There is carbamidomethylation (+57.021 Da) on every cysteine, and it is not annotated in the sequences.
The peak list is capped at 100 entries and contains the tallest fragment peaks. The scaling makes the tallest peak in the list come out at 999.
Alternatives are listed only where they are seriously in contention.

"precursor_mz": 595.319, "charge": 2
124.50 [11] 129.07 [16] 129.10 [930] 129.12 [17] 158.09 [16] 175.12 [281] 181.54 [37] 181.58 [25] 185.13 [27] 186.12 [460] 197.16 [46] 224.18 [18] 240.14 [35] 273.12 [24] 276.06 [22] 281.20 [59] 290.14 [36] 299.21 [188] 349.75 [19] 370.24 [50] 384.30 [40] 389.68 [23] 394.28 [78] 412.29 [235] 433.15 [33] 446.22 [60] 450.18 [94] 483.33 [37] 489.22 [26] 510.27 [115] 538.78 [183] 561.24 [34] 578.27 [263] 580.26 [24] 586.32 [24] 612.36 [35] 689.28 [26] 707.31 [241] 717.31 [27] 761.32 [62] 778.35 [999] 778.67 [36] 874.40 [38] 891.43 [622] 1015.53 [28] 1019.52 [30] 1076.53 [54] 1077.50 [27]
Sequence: LGKIAEKCDR
How sure: almost certain, 99%
Other candidates: none in contention
Modified residues: only the fixed ones; Elemental formula: C49H88N16O16S; Monoisotopic mass: 1188.6285 Da; Backbone bonds with an ion: 9 of 9; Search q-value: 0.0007; From protein: Secretoglobin family 1D member 1 (SCGB1D1, O95968); Organism: Homo sapiens; Neutral mass: 1188.623 Da
Peak annotations: y1 175.12, y2 290.14, y3 450.18, y4 578.27, y5 707.31, y6 778.35, y6²⁺ 389.68, y7 891.43, y7²⁺ 446.22, y8 1019.52, y8²⁺ 510.27, y9²⁺ 538.78, b3 299.21, b4 412.29, b5 483.33, b6 612.36, b9 1015.53, y1-NH3 158.09, y2-NH3 273.12, y3-NH3 433.15, y4-NH3 561.24, y6-NH3 761.32, y7-NH3 874.40, b3-H2O 281.20, b4-H2O 394.28, a4 384.30, parent-H2O²⁺ 586.32, int IA 185.13, int GK 186.12, int CD 276.06, int GKIA 370.24

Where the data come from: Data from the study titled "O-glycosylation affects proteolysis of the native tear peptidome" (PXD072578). Taxonomy: Homo sapiens. Recorded for this sample: material: tear fluid; extract: endogenous peptides (10 kDa filtrate). Peptides analyzed as is, no protease digest. Mass spectrometer: Orbitrap Eclipse. Fragmentation method: HCD.